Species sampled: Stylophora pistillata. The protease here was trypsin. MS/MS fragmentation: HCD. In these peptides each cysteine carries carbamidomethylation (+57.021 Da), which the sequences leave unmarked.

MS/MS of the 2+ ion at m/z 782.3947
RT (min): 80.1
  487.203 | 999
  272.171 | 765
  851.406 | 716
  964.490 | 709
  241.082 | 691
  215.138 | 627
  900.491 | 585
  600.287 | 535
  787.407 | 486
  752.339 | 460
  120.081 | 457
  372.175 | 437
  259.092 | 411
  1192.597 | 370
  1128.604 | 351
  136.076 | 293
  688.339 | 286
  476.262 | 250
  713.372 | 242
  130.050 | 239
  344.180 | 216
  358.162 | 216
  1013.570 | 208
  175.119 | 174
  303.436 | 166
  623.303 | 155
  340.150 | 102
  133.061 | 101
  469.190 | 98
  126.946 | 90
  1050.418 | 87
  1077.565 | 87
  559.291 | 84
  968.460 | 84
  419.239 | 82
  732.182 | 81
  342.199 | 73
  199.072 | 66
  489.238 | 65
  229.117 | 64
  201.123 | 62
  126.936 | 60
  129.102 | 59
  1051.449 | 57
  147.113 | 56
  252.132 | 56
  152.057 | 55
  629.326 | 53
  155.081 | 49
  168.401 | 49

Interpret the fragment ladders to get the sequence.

The precursor is at m/z 782.3947, its charge is 2+, and its neutral mass is 1562.775 Da.

Series: y; read from: C-terminus; start: water plus a proton (19.018):
y1 175.119: +156.101 = R
y2 272.171: +97.052 = P
y3 419.239: +147.068 = F
y4 476.262: +57.023 = G
y5 623.303: +147.041 = M(+15.99)
y6 752.339: +129.036 = E
y7 851.406: +99.067 = V
y8 964.490: +113.084 = L/I
y9 1077.565: +113.075 = L/I
y10 1192.597: +115.032 = D
Taking the last y ion from MH+ leaves 371.19 = an unassigned stretch

The b series is read from the N-terminus and starts from a proton (1.007):
b1 130.050: +129.043 = perhaps E
b2 259.092: +129.042 = E
b3 372.175: +113.083 = L/I
b4 487.203: +115.028 = D
b5 600.287: +113.084 = L/I
b6 713.372: +113.085 = L/I

Putting the steps together: {129.043}ELDLLVEM[+15.9949]GFPR. This is not a full sequence. L stands for leucine or isoleucine, which have the same mass.

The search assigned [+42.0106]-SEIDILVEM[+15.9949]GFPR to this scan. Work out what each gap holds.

- [+42.0106]-S: calculated 129.043, observed 129.043
The whole peptide comes to 1562.765 Da, against 1562.775 measured.

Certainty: highly likely
Annotation: {"b4": 487.203, "y2": 272.171, "y7": 851.406, "y8": 964.490, "b2-H2O": 241.082, "y8-CH4SO": 900.491, "b5": 600.287, "y7-CH4SO": 787.407, "y6": 752.339, "imm F": 120.081, "b3": 372.175, "b2": 259.092, "y10": 1192.597, "y10-CH4SO": 1128.604, "y6-CH4SO": 688.339, "y4": 476.262, "b6": 713.372, "b1": 130.050, "a3": 344.180, "internal EID": 358.162, "y9-CH4SO": 1013.570, "y1": 175.119, "y5": 623.303, "internal EID-H2O": 340.150, "b4-H2O": 469.190, "y9": 1077.565, "y3": 419.239, "internal LVEM[+15.9949]": 489.238, "internal ID": 229.117, "internal ID-CO": 201.123}